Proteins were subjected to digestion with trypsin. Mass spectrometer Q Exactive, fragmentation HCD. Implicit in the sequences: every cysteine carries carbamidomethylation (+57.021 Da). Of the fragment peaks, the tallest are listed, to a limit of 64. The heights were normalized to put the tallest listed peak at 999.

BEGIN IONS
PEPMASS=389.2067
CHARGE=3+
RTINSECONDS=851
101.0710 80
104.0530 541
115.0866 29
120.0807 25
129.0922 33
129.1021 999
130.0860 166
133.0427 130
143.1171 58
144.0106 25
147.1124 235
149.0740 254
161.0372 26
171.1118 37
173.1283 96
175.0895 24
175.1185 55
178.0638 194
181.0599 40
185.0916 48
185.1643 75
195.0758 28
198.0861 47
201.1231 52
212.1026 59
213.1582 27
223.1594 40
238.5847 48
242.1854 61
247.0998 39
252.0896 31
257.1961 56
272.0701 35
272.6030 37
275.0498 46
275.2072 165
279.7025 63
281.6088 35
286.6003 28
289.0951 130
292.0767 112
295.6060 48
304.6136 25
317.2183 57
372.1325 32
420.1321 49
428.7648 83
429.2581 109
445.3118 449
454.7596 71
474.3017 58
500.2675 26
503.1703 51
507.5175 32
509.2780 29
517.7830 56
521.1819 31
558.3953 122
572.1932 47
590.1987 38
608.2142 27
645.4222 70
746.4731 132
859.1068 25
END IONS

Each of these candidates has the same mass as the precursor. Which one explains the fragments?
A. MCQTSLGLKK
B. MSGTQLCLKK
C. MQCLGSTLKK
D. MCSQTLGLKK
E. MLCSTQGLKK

Choice A (MCQTSLGLKK).

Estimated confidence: 99%
Peaks accounted for: 129.1021 is y1-H2O, 104.0530 is imm M, 445.3118 is y4, 147.1124 is y1, 130.0860 is y1-NH3, 275.2072 is y2, 746.4731 is y7, 133.0427 is imm C(cam), 289.0951 is internal CQ, 558.3953 is y5, 292.0767 is b2, 429.2581 is y8-NH3++, 173.1283 is internal SL-CO, 428.7648 is y8-H2O++, 101.0710 is imm Q, 645.4222 is y6, 279.7025 is y5++, 242.1854 is internal LK, 143.1171 is internal LG-CO, 517.7830 is y9++, 257.1961 is y2-H2O, 201.1231 is internal SL, 503.1703 is b4-H2O, 420.1321 is b3, 223.1594 is y4++, 590.1987 is b5-H2O, 171.1118 is internal LG, 521.1819 is b4, 509.2780 is y9-NH3++, 608.2142 is b5